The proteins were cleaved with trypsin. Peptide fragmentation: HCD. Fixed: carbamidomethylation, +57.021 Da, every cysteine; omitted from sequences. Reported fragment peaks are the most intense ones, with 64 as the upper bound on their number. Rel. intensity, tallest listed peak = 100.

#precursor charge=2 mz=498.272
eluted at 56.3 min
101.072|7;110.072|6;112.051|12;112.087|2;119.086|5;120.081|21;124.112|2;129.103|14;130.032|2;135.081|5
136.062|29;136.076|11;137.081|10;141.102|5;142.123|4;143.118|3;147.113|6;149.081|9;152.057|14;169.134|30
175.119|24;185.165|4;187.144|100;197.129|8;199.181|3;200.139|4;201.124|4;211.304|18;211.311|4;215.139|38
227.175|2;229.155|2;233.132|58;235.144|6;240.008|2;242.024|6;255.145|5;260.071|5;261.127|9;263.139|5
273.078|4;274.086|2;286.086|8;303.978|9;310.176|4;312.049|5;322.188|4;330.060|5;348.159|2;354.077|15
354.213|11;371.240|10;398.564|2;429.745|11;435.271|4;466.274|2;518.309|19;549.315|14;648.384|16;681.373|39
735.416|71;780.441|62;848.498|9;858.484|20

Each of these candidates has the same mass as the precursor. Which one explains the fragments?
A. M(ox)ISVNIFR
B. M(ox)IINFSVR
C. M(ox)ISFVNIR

M(ox)ISVNIFR, candidate A.

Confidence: confident
Fragment ions:
| m/z | ion |
|---|---|
| 175.119 | y1 |
| 322.188 | y2 |
| 435.271 | y3 |
| 549.315 | y4 |
| 648.384 | y5 |
| 735.416 | y6 |
| 848.498 | y7 |
| 261.127 | b2 |
| 348.159 | b3 |
| 197.129 | b2-CH4SO |
| 233.132 | a2 |
| 466.274 | precursor-CH4SO²⁺ |
| 112.087 | immonium R-NH3 |
| 120.081 | immonium F |